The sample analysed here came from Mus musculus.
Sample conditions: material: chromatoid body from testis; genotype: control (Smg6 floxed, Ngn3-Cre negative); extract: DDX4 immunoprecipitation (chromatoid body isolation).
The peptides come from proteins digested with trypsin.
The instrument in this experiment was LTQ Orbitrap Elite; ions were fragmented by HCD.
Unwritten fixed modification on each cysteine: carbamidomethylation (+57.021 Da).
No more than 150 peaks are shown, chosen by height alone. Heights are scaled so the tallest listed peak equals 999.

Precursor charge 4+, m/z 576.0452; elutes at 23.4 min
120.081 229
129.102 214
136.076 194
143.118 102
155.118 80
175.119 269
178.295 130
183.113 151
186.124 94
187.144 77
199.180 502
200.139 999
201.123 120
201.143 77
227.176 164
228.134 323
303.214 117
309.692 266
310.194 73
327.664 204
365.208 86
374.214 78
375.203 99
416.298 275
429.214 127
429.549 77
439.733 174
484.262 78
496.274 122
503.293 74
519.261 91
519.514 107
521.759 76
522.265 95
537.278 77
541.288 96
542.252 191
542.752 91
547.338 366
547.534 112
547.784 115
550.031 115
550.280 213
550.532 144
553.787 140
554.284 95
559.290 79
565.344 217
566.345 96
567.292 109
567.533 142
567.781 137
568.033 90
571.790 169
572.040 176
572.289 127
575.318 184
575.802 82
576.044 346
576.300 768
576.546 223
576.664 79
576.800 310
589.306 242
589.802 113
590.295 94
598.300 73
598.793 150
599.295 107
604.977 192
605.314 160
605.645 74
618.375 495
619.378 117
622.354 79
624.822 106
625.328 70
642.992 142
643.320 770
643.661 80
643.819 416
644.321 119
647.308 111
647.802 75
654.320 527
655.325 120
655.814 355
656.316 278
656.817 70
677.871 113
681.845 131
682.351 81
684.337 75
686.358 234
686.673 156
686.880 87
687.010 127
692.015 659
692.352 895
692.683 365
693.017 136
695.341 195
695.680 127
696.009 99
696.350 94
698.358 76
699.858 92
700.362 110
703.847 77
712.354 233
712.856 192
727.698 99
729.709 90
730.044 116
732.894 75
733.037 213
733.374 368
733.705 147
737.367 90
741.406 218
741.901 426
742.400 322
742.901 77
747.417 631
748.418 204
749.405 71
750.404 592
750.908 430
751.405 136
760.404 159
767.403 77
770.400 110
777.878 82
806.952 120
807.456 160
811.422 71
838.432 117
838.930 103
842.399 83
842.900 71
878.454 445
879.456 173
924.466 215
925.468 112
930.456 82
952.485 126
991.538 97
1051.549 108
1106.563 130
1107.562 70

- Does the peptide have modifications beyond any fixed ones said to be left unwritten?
  No.

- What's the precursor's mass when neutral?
  2300.152 Da [(m/z − 1.00728) × 4].

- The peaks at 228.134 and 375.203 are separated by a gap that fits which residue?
  Taking the difference yields 147.069, in agreement with phenylalanine (F), residue mass 147.068.

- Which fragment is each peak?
  175.119 [y1 +R], 303.214 [y2 +K], 416.298 [y3 +L], 547.338 [y4 +M], 618.375 [y5 +A], 309.692 [y5^2+], 747.417 [y6 +E], 374.214 [y6^2+], 878.454 [y7 +M], 439.733 [y7^2+], 991.538 [y8 +I], 496.274 [y8^2+], 1106.563 [y9 +D], 553.787 [y9^2+], 589.306 [y10^2+ +A], 624.822 [y11^2+ +A], 681.845 [y12^2+ +N], 838.432 [y15^2+ +GKQ], 559.290 [y15^3+], 604.977 [y16^3+ +H], 642.992 [y17^3+ +N], 692.015 [y18^3+ +F], 519.261 [y18^4+], 729.709 [y19^3+ +L], 547.534 [y19^4+], 228.134 [b2 +NL], 375.203 [b3 +F], 811.422 [b7], 598.300 [b11^2+], 655.814 [b12^2+ +D], 712.354 [b13^2+ +I], 777.878 [b14^2+ +M], 842.399 [b15^2+ +E], 365.208 [y6-18^2+], 737.367 [y13-17^2+], 647.308 [b12-17^2+], 703.847 [b13-17^2+], 200.139 [a2], 571.790 [parent-17^4+], 576.044 [parent^4+], 186.124 [internal GK], 120.081 [immonium F], 201.143 [a2 isotope], 310.194 [y5^2+ isotope], 519.514 [y18^4+ isotope], 547.784 [y19^4+ isotope], 554.284 [y9^2+ isotope], 572.040 [parent-17^4+ isotope], 572.289 [parent-17^4+ 2nd isotope], 576.300 [parent^4+ isotope], 576.546 [parent^4+ 2nd isotope], 576.800 [parent^4+ 3rd isotope], 589.802 [y10^2+ isotope], 605.314 [y16^3+ isotope], 605.645 [y16^3+ 2nd isotope], 619.378 [y5 isotope], 625.328 [y11^2+ isotope], 656.316 [b12^2+ isotope], 656.817 [b12^2+ 2nd isotope], 682.351 [y12^2+ isotope], 692.352 [y18^3+ isotope], 692.683 [y18^3+ 2nd isotope], 693.017 [y18^3+ 3rd isotope], 712.856 [b13^2+ isotope], 730.044 [y19^3+ isotope], 748.418 [y6 isotope], 838.930 [y15^2+ isotope], 842.900 [b15^2+ isotope], 879.456 [y7 isotope], 1107.562 [y9 isotope]

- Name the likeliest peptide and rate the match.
  1. NLFNHGKQNAADIMEAMLKR [99%]